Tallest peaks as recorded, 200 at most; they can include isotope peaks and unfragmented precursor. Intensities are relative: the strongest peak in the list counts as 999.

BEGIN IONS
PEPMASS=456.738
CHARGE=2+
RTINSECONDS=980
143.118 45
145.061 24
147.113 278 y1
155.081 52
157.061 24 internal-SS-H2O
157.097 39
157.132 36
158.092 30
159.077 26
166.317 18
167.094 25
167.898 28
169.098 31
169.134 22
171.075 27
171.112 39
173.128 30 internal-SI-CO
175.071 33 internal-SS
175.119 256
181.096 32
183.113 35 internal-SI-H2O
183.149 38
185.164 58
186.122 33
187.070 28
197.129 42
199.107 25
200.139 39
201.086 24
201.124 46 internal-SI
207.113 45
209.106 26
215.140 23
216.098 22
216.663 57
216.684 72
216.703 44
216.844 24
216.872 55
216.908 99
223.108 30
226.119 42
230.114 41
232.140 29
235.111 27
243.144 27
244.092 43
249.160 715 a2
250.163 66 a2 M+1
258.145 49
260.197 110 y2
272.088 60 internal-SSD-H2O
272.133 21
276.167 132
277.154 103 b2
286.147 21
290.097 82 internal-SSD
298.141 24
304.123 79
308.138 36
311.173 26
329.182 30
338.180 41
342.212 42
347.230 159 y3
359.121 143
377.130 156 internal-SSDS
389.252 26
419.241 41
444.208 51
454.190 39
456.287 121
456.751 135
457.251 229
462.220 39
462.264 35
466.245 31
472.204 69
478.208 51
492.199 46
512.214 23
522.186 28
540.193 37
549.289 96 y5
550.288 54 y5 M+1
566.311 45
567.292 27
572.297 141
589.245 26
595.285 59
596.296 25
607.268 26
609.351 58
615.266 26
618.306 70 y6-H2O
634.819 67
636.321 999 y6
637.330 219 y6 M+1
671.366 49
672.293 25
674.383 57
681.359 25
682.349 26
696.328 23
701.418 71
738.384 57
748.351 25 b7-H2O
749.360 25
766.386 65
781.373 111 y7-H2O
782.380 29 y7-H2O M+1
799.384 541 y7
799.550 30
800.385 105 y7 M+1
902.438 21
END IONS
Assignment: IYSSDSIK
Probability: 0.99
Modified residues: none
Formula: C40H65N9O15
Calculated mass: 911.4600 Da
Intensity explained: 49%
Cleavages seen: 6 of 7
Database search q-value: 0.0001
Protein: Unconventional myosin-VI (MYO6, E1BPK6)
Species: Bos taurus
Residues the ladder does not order: S4-D5

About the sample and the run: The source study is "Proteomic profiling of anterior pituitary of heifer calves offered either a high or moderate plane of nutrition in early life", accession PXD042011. The sample comes from Bos taurus. Sample details: material: anterior pituitary; treatment: high plane of nutrition; time: 21 weeks of age. The protease here was trypsin. Fragmentation was carried out by HCD, with Q Exactive HF as the instrument.